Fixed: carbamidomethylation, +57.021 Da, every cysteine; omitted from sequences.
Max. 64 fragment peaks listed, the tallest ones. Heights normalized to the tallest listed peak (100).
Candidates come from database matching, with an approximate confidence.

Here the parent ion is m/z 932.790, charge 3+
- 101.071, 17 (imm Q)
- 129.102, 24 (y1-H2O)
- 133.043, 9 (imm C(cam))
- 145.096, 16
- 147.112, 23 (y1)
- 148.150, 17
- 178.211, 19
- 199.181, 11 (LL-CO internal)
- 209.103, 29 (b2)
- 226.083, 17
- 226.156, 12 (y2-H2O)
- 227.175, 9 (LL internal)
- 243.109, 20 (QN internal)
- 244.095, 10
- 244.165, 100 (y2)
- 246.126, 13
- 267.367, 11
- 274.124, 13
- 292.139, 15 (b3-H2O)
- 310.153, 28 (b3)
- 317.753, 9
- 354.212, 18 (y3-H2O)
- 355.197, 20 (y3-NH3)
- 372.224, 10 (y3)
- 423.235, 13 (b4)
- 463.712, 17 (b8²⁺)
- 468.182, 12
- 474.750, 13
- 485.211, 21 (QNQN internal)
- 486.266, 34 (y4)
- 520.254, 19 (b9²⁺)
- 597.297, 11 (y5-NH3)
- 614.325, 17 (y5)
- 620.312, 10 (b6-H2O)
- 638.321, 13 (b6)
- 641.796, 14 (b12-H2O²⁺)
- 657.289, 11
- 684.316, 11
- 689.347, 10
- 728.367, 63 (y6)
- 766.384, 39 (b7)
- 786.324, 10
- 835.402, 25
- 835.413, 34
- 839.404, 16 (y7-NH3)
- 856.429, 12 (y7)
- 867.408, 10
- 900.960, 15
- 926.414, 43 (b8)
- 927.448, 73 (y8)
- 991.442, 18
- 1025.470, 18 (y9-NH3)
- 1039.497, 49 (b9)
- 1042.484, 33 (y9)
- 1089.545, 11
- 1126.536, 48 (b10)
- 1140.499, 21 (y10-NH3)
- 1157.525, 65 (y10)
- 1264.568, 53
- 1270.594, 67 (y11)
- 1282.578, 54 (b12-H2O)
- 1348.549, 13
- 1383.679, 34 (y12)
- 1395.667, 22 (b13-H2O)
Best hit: AHTISQQCISSSLLLDDAQNQNQPK, secure
Calculated mass: 2795.3508 Da; Residues the ladder does not order: A1-H2, S5-Q6, S11-L13

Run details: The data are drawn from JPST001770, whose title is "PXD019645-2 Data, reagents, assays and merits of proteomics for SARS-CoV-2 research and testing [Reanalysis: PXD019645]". Digestion protease: trypsin. Note that the instrument was Orbitrap Fusion Lumos.